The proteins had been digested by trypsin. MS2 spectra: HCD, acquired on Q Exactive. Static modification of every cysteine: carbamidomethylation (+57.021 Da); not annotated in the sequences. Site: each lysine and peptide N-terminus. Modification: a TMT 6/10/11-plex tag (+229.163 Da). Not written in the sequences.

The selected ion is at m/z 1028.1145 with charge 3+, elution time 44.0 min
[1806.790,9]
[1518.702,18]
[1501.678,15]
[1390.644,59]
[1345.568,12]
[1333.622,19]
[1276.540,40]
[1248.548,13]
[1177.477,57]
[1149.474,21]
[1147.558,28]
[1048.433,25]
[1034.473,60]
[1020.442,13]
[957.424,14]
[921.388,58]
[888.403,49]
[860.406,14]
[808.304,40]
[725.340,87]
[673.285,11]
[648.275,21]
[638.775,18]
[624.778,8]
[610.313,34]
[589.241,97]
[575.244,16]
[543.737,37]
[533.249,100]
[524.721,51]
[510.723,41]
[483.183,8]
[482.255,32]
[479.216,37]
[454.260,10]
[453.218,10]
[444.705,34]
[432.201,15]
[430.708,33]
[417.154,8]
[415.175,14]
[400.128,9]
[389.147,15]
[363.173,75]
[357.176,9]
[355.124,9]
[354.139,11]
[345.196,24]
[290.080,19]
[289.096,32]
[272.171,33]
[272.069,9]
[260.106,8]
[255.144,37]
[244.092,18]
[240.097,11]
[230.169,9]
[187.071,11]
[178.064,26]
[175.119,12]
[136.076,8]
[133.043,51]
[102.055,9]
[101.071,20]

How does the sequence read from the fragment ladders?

At charge 3+, a precursor m/z of 1028.1145 gives a neutral mass of 3081.322 Da.

Reading from the C-terminal end, the y series starts at water plus a proton (19.018):
y1 175.119: +156.101 = R
y2 272.171: +97.052 = P
y3 432.201: +160.030 = C(+57.02)
y4 533.249: +101.048 = T
y5 648.275: +115.026 = D
y6 808.304: +160.029 = C(+57.02)
y7 921.388: +113.084 = L/I
y8 1034.473: +113.085 = L/I
y9 1147.558: +113.085 = L/I
y? 1333.622: +186.064 = a gap that fits W, or A + D, or E + G (order open)
y? 1390.644: +57.022 = G
y? 1518.702: +128.058 = Q
y? 1806.790: +288.088 = a gap that fits C(+57.02) + Q (order open)
Final y -> MH+: 1275.54 = unidentified residues

From the N-terminus, the b series, with one proton (1.007) as its origin:
b1 345.196: +344.189 = D with the terminal +229.16
b2 482.255: +137.059 = H
b3 610.313: +128.058 = Q
b4 725.340: +115.027 = D
b5 888.403: +163.063 = Y
b6 1048.433: +160.030 = C(+57.02)
b7 1177.477: +129.044 = E
b8 1276.540: +99.063 = V

Combined: DHQDYCEV(288.088 Da)QG(186.064 Da)LLLCDTCPR. These steps give only the mass of each gap. Read L as L or I.

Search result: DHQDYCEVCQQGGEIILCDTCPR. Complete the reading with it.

288.088 Da is C(cam)Q, whose residues add up to 288.089.
186.064 Da is GE, whose residues add up to 186.064.
Peptide mass: 3081.325 Da (calculated).

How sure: confident, 99%
Fragment assignments:
- 101.071: Q immonium
- 102.055: E immonium
- 133.043: C(cam) immonium
- 136.076: Y immonium
- 175.119: y1
- 187.071: int. GE
- 230.169: intact tag
- 244.092: int. QD
- 255.144: y2-NH3
- 260.106: int. VC
- 272.069: int. CE-H2O
- 272.171: y2
- 289.096: int. CQ
- 290.080: int. CE
- 345.196: b1
- 357.176: int. GGEI
- 363.173: b4++
- 389.147: int. CEV
- 415.175: y3-NH3
- 417.154: int. CQQ
- 432.201: y3
- 444.705: b5++
- 454.260: a2
- 482.255: b2
- 524.721: b6++
- 533.249: y4
- 589.241: b7++
- 610.313: b3
- 638.775: b8++
- 648.275: y5
- 725.340: b4
- 808.304: y6
- 860.406: a5
- 888.403: b5
- 921.388: y7
- 1020.442: a6
- 1034.473: y8
- 1048.433: b6
- 1147.558: y9
- 1149.474: a7
- 1177.477: b7
- 1248.548: a8
- 1276.540: b8
- 1333.622: y11
- 1390.644: y12
- 1501.678: y13-NH3
- 1518.702: y13
- 1806.790: y15